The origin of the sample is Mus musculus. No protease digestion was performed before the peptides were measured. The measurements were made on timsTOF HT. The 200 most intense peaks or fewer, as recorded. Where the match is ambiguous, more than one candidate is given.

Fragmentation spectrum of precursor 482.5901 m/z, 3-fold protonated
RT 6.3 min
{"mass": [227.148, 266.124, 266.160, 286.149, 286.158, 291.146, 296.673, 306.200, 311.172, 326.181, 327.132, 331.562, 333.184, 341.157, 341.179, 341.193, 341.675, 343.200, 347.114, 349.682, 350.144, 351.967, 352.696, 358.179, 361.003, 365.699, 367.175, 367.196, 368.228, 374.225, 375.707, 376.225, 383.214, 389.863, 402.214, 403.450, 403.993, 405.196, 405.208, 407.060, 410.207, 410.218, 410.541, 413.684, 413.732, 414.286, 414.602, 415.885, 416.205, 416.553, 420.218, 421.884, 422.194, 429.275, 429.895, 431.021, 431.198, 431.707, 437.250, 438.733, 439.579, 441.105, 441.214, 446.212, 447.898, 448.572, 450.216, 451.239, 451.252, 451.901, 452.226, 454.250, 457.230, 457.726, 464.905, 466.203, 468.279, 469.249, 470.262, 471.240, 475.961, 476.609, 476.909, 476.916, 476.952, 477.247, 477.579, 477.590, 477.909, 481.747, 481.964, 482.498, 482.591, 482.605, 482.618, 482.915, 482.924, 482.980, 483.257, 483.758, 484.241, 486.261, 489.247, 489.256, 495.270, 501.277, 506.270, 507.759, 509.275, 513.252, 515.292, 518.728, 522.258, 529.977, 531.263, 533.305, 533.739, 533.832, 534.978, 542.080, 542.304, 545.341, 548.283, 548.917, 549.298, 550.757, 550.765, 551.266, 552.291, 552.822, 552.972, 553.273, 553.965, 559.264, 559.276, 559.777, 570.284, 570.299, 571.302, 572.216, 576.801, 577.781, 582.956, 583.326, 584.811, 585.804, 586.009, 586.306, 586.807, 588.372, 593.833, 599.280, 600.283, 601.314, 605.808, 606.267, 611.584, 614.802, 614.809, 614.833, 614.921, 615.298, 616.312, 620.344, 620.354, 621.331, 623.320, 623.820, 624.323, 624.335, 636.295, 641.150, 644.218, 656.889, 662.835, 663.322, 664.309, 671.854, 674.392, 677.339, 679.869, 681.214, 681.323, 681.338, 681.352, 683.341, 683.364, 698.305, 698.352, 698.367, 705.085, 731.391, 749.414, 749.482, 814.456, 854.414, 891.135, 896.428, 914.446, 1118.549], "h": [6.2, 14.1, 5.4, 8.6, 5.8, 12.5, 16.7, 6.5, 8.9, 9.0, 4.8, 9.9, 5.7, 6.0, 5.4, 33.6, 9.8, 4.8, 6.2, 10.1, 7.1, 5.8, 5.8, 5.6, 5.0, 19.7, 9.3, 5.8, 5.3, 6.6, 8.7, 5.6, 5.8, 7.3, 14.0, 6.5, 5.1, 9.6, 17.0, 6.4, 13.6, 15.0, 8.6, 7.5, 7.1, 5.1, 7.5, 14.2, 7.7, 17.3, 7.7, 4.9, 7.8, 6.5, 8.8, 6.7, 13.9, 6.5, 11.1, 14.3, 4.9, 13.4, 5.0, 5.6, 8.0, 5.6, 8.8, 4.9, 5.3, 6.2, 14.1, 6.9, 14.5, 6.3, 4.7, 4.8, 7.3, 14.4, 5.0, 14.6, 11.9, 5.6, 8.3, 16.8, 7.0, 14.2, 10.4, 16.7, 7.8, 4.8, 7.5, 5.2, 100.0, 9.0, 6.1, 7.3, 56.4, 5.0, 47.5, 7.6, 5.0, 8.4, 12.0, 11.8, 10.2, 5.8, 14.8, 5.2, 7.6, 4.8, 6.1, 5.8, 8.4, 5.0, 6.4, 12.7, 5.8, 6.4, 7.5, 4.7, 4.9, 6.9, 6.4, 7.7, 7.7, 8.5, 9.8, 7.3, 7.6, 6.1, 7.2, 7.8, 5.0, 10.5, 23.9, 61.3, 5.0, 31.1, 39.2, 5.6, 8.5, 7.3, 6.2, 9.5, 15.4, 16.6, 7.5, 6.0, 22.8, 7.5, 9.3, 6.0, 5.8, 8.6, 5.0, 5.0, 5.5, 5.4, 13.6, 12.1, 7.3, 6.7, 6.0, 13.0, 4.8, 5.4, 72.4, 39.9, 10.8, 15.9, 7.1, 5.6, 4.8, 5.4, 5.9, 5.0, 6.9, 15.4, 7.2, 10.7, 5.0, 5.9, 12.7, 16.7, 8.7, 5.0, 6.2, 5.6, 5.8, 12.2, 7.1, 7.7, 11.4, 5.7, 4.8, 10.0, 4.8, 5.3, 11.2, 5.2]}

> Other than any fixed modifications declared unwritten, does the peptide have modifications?
No, there is none to report.

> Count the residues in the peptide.
Number of residues: 13.

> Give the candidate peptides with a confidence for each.
SLKGFSQQTQHKG
Certainty: secure

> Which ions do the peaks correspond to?
341.19,y3
469.25,y4
570.30,y5
698.37,y6
349.68,y6(2+)
457.23,y8(2+)
559.28,y10(2+)
623.32,y11(2+)
415.89,y11(3+)
679.87,y12(2+)
533.31,b5
620.34,b6
438.73,b8(2+)
489.26,b9(2+)
451.24,y4-H2O
452.23,y4-NH3
552.29,y5-H2O
553.27,y5-NH3
681.34,y6-NH3
405.20,y7-NH3(2+)
896.43,y8-NH3
522.26,y9-NH3(2+)
550.76,y10-NH3(2+)
614.81,y11-NH3(2+)
368.23,b4-H2O
515.29,b5-H2O
365.70,b7-H2O(2+)
677.34,b12-NH3(2+)
476.92,precursor-NH3(3+)
482.59,precursor(3+)
367.18,TQH internal
495.27,TQHK internal
477.25,precursor-NH3(3+) isotope
477.58,precursor-NH3(3+) 2nd isotope
477.91,precursor-NH3(3+) 3rd isotope
623.82,y11(2+) isotope
624.32,y11(2+) 2nd isotope